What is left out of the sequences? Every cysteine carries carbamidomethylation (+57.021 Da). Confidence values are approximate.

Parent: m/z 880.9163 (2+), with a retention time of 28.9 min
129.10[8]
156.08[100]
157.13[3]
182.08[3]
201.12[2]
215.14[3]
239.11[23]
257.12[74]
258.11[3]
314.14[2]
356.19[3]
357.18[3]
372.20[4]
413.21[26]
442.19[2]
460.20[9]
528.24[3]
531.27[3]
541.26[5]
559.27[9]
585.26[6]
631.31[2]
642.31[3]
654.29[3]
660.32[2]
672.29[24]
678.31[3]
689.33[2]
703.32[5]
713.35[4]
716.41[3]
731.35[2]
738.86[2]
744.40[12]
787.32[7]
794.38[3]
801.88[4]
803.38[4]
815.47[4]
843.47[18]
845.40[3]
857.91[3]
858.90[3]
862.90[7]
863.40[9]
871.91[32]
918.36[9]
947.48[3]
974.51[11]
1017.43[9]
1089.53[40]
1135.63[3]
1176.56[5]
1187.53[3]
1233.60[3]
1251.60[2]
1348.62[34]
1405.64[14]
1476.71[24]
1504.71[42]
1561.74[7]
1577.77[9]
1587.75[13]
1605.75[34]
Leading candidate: ASGRTTGIVMDSGDGVTH, probability 0.99
Molecular formula: C70H117N23O28S | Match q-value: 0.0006 | Specificity: one end was not made by the enzyme | Order not shown by the fragments: G3-R4
Peak annotations: 156.08 is y1, 201.12 is int VT, 239.11 is y2-H2O, 257.12 is y2, 356.19 is y3, 372.20 is b4, 413.21 is y4, 528.24 is y5, 585.26 is y6, 631.31 is b7, 654.29 is y7-H2O, 672.29 is y7, 703.32 is b15++, 716.41 is a8, 744.40 is b8, 787.32 is y8, 794.38 is b17-H2O++, 801.88 is y16++, 803.38 is b17++, 815.47 is a9, 843.47 is b9, 845.40 is y17++, 871.91 is p-H2O++, 918.36 is y9, 974.51 is b10, 1017.43 is y10, 1089.53 is b11, 1176.56 is b12, 1187.53 is y12, 1348.62 is b14, 1405.64 is b15, 1476.71 is a16, 1504.71 is b16, 1577.77 is a17, 1587.75 is b17-H2O, 1605.75 is b17

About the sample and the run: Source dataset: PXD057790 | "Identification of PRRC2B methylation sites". The sample derives from Homo sapiens. Sample conditions: strain: HEK 293T; extract: chymotrypsin digest. Digestion enzyme: chymotrypsin. Setup: Q Exactive, HCD.